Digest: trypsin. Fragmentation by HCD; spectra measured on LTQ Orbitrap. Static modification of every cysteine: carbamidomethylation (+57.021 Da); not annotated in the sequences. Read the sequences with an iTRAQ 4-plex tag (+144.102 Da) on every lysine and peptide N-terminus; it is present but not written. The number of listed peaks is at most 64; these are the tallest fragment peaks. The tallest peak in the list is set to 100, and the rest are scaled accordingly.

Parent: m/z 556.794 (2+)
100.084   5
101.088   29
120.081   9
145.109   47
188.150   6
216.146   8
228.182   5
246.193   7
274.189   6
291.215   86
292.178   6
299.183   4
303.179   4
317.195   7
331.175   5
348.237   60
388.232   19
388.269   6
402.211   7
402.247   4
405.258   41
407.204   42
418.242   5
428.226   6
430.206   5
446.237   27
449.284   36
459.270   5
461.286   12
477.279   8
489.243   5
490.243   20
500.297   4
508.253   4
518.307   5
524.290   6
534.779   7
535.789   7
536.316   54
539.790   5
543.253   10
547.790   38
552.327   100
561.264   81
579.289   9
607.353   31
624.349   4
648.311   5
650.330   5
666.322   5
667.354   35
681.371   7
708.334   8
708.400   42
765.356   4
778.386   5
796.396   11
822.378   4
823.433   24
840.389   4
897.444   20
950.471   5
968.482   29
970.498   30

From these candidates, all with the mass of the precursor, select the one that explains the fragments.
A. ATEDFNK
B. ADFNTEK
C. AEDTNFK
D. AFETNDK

Choose A, ATEDFNK.

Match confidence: firm
Ions assigned:
  120.081 imm. F
  145.109 whole tag
  188.150 a1+
  216.146 b1+
  274.189 y1-NH3+
  291.215 y1+
  299.183 b2-H2O+
  317.195 b2+
  388.232 y2-NH3+
  405.258 y2+
  418.242 a3+
  428.226 b3-H2O+
  446.237 b3+
  543.253 b4-H2O+
  547.790 parent-H2O++
  552.327 y3+
  561.264 b4+
  650.330 y4-NH3+
  667.354 y4+
  708.334 b5+
  778.386 y5-H2O+
  796.396 y5+
  822.378 b6+
  897.444 y6+